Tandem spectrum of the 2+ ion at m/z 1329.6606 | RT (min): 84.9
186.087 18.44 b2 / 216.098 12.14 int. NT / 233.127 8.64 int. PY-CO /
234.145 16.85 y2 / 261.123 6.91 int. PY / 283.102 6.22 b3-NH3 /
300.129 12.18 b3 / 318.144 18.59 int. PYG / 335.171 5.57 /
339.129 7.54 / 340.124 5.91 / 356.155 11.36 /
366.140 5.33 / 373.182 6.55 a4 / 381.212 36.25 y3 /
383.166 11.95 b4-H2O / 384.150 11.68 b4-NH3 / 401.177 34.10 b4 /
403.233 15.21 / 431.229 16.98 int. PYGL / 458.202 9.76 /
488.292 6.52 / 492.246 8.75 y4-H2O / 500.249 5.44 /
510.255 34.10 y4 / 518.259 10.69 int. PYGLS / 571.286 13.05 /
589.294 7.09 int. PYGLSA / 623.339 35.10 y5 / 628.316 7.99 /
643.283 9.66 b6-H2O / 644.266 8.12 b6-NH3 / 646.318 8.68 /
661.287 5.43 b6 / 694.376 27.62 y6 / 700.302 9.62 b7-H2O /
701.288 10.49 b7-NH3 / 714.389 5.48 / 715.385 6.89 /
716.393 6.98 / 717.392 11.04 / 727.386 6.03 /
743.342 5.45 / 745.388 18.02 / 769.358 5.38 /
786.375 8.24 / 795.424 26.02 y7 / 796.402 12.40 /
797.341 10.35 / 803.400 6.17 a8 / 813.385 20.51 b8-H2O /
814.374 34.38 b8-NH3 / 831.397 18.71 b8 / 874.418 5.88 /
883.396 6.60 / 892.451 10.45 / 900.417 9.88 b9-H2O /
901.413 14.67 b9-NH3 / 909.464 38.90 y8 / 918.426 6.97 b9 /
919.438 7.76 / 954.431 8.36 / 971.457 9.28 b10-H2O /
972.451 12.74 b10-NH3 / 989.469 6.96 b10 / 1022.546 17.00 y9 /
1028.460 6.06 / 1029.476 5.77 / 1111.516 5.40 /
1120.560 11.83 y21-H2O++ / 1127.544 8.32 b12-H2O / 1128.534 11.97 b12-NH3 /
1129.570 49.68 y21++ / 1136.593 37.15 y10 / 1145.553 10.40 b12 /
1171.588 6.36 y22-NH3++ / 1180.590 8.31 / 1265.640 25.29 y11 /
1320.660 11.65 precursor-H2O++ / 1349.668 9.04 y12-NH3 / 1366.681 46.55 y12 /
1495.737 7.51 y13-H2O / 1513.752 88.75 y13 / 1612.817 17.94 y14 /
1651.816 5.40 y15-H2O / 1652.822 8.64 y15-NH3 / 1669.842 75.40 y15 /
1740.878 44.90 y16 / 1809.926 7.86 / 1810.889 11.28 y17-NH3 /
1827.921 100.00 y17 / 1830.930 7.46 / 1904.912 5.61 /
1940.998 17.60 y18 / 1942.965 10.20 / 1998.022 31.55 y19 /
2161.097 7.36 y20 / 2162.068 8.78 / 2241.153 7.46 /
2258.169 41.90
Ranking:
- ANNTPYGLSAGVFTENLNTALEFSK, high
PTMs: none
Calculated monoisotopic mass: 2657.2973 Da
Precursor error: +3.5 ppm
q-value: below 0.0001
Organism: Nasonia vitripennis

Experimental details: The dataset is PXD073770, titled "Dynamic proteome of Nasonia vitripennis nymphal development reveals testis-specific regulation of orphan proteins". Material from Nasonia vitripennis was analysed. Proteolytic enzyme: trypsin. The data come from Q Exactive HF.